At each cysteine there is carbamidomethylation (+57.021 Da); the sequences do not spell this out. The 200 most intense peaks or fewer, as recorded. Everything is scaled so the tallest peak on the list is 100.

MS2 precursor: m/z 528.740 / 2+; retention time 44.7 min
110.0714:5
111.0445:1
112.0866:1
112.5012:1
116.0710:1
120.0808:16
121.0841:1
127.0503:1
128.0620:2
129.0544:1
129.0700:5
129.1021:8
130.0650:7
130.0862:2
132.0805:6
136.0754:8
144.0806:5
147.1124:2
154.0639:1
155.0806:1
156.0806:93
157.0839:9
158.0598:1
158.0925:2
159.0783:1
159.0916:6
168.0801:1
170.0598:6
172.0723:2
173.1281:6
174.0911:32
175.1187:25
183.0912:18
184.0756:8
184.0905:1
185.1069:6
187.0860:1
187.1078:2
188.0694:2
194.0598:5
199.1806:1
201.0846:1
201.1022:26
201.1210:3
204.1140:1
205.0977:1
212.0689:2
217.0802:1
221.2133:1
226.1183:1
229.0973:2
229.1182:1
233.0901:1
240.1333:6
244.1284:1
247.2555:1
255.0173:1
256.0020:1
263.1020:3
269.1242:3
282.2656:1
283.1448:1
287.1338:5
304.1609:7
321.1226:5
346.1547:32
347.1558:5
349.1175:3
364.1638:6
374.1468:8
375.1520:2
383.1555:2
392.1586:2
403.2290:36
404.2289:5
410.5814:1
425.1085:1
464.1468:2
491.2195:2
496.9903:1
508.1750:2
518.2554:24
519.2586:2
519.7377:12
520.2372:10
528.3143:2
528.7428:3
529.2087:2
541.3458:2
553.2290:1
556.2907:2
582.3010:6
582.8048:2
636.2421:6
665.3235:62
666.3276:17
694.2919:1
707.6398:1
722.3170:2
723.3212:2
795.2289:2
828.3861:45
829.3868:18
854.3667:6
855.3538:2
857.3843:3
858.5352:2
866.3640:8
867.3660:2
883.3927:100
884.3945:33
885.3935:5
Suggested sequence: [+42.0106]-WYFDVER (0.99)
Molecular formula: C51H65N11O14
Explained intensity: 41%
Backbone bonds with an ion: 6 of 6
Species: Homo sapiens
Measured neutral mass: 1055.465 Da
Annotation:
y1 175.1187
y2 304.1609
y3 403.2290
y4 518.2554
y5 665.3235
y6 828.3861
b1 229.0973
b2 392.1586
y1-NH3 158.0925
y2-NH3 287.1338
b2-H2O 374.1468
b4-H2O 636.2421
a1 201.1022
a2 364.1638
prec-H2O++ 519.7377
prec++ 528.7428
Imm-R-NH3 112.0866
Imm-F 120.0808
Imm-Y 136.0754
Imm-W 159.0916
Imm-F M+1 121.0841
b2-H2O M+1 375.1520
y3 M+1 404.2289
y4 M+1 519.2586
prec-H2O++ M+1 520.2372
y5 M+1 666.3276
y6 M+1 829.3868

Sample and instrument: The sample is from Homo sapiens. Enzyme used for proteolysis: trypsin. MS2 fragmentation method: HCD.